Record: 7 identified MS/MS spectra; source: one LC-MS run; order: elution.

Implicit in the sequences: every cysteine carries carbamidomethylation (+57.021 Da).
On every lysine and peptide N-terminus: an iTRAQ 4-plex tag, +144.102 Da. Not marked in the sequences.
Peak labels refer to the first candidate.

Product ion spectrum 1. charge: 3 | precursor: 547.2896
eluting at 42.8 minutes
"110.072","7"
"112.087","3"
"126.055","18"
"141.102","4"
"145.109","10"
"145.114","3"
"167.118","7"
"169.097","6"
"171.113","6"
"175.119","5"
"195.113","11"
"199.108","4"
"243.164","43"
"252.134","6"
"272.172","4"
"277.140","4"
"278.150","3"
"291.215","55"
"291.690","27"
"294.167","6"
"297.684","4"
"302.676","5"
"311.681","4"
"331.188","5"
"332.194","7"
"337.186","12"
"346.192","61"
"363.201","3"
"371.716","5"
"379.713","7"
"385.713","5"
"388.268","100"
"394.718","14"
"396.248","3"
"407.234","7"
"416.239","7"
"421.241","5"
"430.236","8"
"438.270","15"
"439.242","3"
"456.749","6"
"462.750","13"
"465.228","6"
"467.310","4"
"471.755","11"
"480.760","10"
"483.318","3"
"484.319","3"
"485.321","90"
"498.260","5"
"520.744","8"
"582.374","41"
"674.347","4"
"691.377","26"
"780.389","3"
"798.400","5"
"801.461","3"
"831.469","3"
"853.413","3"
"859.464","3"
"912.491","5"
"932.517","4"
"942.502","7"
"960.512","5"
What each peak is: [(110.072, "Imm-H"), (112.087, "Imm-R-NH3"), (141.102, "int(PA-CO)"), (145.109, "cleaved tag"), (167.118, "int(PP-CO)"), (169.097, "int(PA)"), (171.113, "int(TP-CO)"), (195.113, "int(PP)"), (199.108, "int(TP)"), (243.164, "y3++"), (291.215, "y1"), (291.690, "y4++"), (302.676, "b4-H2O++"), (311.681, "b4++"), (346.192, "b5-H3PO4++"), (388.268, "y2"), (394.718, "b6-H3PO4++"), (421.241, "b2-NH3"), (430.236, "b7-H3PO4++"), (438.270, "b2"), (467.310, "y3-H2O"), (480.760, "b8-H3PO4++"), (485.321, "y3"), (520.744, "b8-H2O++"), (582.374, "y4"), (691.377, "b5-H3PO4"), (859.464, "b7-H3PO4"), (960.512, "b8-H3PO4")]
Sequences that fit:
  HRPSS(+79.97)PATPPPK 0.85
  HRPS(+79.97)SPATPPPK 0.15

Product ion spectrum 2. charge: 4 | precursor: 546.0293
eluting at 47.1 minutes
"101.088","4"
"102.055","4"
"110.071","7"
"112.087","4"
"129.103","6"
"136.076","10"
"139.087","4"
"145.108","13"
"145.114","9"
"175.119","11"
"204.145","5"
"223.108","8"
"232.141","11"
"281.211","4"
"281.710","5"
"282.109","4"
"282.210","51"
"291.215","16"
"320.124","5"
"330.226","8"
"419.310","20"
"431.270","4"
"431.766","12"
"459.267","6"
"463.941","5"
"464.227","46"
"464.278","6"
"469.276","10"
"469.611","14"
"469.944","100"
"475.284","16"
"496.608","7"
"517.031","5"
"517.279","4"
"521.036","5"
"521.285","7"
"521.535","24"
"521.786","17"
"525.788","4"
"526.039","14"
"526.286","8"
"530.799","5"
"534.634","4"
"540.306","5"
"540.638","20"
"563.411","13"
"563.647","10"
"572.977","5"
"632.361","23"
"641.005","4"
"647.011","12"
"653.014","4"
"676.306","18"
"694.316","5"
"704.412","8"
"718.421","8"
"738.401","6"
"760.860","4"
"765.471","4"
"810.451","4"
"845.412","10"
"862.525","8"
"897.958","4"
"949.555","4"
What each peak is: [(102.055, "Imm-E"), (136.076, "Imm-Y"), (145.108, "cleaved tag"), (204.145, "a1"), (232.141, "b1"), (282.210, "y2++"), (291.215, "y1"), (330.226, "int(GK)"), (431.766, "y5++"), (459.267, "int(GKE)"), (464.227, "b3-H3PO4"), (469.944, "y9+++"), (475.284, "y6++"), (521.535, "p-H3PO4++++"), (521.786, "p-H3PO4++++ 13C"), (530.799, "y7-H2O++"), (540.638, "y11+++"), (563.411, "y2"), (676.306, "b5-H3PO4"), (704.412, "y9++"), (760.860, "b12-H3PO4++"), (765.471, "y4"), (810.451, "y11++"), (862.525, "y5"), (949.555, "y6")]
Sequences that fit:
  SYS(+79.97)PDGKESPSDKK 0.98

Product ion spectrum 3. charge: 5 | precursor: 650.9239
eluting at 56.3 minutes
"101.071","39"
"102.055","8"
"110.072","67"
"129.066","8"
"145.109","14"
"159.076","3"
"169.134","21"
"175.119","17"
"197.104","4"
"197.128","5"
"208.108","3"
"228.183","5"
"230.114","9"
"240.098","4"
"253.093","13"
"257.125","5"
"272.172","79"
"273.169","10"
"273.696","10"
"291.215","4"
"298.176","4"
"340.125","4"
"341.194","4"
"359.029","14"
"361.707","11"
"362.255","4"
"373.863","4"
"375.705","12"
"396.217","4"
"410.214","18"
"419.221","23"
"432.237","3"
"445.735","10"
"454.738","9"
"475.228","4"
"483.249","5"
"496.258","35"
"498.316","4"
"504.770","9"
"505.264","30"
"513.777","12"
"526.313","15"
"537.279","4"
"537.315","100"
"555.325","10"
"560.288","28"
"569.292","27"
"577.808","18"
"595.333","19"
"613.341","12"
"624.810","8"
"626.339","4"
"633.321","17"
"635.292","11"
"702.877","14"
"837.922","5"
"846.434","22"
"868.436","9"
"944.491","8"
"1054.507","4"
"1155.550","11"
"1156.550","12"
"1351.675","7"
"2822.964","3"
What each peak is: [(101.071, "Imm-Q"), (110.072, "Imm-H"), (145.109, "cleaved tag"), (159.076, "int(SA)"), (169.134, "int(PV-CO)"), (175.119, "y1"), (197.128, "int(PV)"), (230.114, "int(TQ)"), (253.093, "int(HD)"), (257.125, "int(QQ)"), (272.172, "y2"), (273.169, "b1"), (298.176, "int(PVT)"), (340.125, "int(SHD)"), (341.194, "y3-H3PO4"), (375.705, "b6++"), (410.214, "b3-NH3"), (419.221, "b7++"), (445.735, "b8-H2O++"), (454.738, "b8++"), (496.258, "b9-H2O++"), (498.316, "a4"), (505.264, "b9++"), (526.313, "b4"), (537.315, "y5-H3PO4"), (560.288, "b10-H2O++"), (569.292, "b10++"), (595.333, "b5-H2O"), (613.341, "b5"), (624.810, "b11-NH3++"), (633.321, "b11++"), (635.292, "y5"), (702.877, "y11-H3PO4++"), (846.434, "y14-H3PO4++"), (944.491, "y16-H3PO4++")]
Sequences that fit:
  QGPVSHSATQQPVTADKQQSHDPVS(+79.97)PR 0.99

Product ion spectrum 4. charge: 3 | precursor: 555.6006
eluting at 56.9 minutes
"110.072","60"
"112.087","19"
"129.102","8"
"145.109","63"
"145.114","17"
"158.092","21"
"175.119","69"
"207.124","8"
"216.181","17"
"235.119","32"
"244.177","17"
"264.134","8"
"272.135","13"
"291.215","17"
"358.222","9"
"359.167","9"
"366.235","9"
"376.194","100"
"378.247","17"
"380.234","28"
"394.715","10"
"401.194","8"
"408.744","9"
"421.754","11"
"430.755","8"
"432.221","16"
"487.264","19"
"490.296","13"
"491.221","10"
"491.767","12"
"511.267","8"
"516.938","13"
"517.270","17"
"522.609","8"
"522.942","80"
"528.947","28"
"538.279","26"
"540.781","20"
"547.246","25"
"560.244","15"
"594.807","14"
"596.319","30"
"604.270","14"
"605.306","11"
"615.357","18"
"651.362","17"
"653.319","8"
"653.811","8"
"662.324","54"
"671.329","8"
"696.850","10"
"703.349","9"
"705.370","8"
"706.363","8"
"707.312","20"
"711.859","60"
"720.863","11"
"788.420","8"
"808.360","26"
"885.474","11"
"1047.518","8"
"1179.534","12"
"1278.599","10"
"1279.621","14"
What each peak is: [(112.087, "Imm-R-NH3"), (145.109, "cleaved tag"), (158.092, "y1-NH3"), (175.119, "y1"), (216.181, "a1"), (244.177, "b1"), (272.135, "y2-NH3"), (358.222, "b2"), (359.167, "y3-NH3"), (376.194, "y3"), (380.234, "b4++"), (421.754, "b5-H2O++"), (430.755, "b5++"), (487.264, "b3"), (491.221, "y4"), (522.942, "p-H3PO4+++"), (540.781, "y8-H3PO4++"), (560.244, "y5-H3PO4"), (596.319, "b8-H3PO4++"), (605.306, "y9-H3PO4++"), (662.324, "y10-H3PO4++"), (696.850, "b10-H3PO4++"), (707.312, "y6-H3PO4"), (808.360, "y7-H3PO4")]
Sequences that fit:
  VNEKTFS(+79.97)DSNR 0.98

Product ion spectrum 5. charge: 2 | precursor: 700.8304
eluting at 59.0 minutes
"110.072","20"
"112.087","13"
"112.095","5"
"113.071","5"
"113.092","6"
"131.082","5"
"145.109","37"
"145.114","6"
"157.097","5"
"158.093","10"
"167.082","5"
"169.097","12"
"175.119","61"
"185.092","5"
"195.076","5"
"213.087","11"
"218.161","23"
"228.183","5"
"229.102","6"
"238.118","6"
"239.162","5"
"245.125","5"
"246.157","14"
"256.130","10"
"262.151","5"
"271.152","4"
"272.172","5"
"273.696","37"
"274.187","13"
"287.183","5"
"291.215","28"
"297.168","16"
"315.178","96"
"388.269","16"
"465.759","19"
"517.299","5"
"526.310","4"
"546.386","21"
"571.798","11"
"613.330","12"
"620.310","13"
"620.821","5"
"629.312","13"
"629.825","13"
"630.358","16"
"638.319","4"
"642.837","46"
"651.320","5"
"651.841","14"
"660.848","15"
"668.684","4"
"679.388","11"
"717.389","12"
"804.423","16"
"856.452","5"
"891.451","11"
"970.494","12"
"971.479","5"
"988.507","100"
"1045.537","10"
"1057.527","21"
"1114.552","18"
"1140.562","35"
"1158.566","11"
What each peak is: [(112.087, "Imm-R-NH3"), (145.109, "cleaved tag"), (157.097, "int(PS-CO)"), (158.093, "y1-NH3"), (167.082, "int(PS-H2O)"), (169.097, "int(PA)"), (175.119, "y1"), (185.092, "int(PS)"), (218.161, "a1"), (238.118, "int(SPA-H2O)"), (245.125, "y2-NH3"), (246.157, "b1"), (256.130, "int(SPA)"), (262.151, "y2"), (315.178, "b2-H3PO4"), (613.330, "y6-NH3"), (630.358, "y6"), (651.841, "p-H3PO4++"), (717.389, "y7"), (804.423, "y8"), (891.451, "y9"), (970.494, "y10-H2O"), (971.479, "y10-NH3"), (988.507, "y10"), (1057.527, "y11-H3PO4")]
Sequences that fit:
  TS(+79.97)PSSSPASLSR 0.99

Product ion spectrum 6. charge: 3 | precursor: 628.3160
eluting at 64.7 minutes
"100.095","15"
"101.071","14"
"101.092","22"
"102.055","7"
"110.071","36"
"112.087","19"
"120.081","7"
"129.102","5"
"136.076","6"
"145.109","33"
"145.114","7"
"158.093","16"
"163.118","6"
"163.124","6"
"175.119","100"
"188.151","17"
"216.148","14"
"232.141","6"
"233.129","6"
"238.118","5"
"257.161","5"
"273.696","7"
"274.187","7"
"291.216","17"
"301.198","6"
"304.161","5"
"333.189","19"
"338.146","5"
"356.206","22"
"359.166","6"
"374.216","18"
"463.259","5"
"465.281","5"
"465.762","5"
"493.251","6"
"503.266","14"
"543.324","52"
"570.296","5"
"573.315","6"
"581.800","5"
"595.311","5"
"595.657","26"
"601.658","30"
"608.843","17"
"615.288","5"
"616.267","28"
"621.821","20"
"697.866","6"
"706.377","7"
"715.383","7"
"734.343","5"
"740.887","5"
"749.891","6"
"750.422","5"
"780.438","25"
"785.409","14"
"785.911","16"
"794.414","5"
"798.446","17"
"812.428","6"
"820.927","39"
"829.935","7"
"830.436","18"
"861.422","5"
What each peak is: [(101.071, "Imm-Q"), (112.087, "Imm-R-NH3"), (136.076, "Imm-Y"), (145.109, "cleaved tag"), (158.093, "y1-NH3"), (175.119, "y1"), (188.151, "a1"), (216.148, "b1"), (257.161, "y2-NH3"), (274.187, "y2"), (356.206, "b3-H2O"), (374.216, "b3"), (503.266, "b8++"), (543.324, "y5"), (595.657, "p-H3PO4+++"), (621.821, "b11-H3PO4++"), (706.377, "y13-H3PO4++"), (749.891, "y14-H3PO4++"), (780.438, "y8-H3PO4"), (785.409, "y15-H3PO4++"), (785.911, "y15-H3PO4++ 13C")]
Sequences that fit:
  AASPYSQRPAS(+79.97)PTAVR 0.95

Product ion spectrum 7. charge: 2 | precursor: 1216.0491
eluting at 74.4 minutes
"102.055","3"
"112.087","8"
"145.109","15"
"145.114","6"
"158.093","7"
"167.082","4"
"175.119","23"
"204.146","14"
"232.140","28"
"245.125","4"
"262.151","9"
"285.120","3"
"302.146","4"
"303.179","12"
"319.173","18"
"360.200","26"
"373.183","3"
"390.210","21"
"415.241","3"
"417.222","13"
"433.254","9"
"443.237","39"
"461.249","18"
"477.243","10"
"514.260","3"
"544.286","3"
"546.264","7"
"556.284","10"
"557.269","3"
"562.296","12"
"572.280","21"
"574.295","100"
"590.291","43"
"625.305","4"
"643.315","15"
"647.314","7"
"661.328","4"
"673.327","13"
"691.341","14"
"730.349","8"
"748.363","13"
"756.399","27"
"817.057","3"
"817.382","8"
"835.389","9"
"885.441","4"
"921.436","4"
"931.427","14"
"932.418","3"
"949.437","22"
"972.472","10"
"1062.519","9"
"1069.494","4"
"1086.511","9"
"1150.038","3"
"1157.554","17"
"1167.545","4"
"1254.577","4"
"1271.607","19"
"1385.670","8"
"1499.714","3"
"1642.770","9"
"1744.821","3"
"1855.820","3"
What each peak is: [(102.055, "Imm-E"), (112.087, "Imm-R-NH3"), (145.109, "cleaved tag"), (158.093, "y1-NH3"), (175.119, "y1"), (204.146, "a1"), (232.140, "b1"), (245.125, "y2-NH3"), (262.151, "y2"), (302.146, "y3-NH3"), (303.179, "b2"), (319.173, "y3"), (360.200, "b3"), (373.183, "y4-NH3"), (390.210, "y4"), (433.254, "a4"), (443.237, "b4-H2O"), (461.249, "b4"), (477.243, "y5"), (556.284, "y6-H2O"), (557.269, "y6-NH3"), (562.296, "a5"), (572.280, "b5-H2O"), (574.295, "y6"), (590.291, "b5"), (643.315, "y7-H3PO4"), (673.327, "b6-H2O"), (691.341, "b6"), (730.349, "b7-H2O"), (748.363, "b7"), (756.399, "y8-H3PO4"), (817.382, "b8-H2O"), (835.389, "b8"), (885.441, "y9-H3PO4"), (921.436, "a9"), (931.427, "b9-H2O"), (949.437, "b9"), (972.472, "y10-H3PO4"), (1062.519, "b10"), (1086.511, "y11-H3PO4"), (1157.554, "y12-H3PO4"), (1271.607, "y13-H3PO4"), (1642.770, "y17-H3PO4")]
Sequences that fit:
  SAGTETGSNINANSELS(+79.97)PSAGSR 0.99

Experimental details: The origin of the sample is Mus musculus. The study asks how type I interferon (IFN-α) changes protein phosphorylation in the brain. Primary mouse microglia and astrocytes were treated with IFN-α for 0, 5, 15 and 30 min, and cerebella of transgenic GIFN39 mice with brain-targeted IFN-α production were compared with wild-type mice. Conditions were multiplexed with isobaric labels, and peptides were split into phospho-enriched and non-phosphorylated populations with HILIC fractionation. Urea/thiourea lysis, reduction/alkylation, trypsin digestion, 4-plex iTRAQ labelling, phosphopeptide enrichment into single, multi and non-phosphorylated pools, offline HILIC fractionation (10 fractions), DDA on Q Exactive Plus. The digest was prepared with trypsin.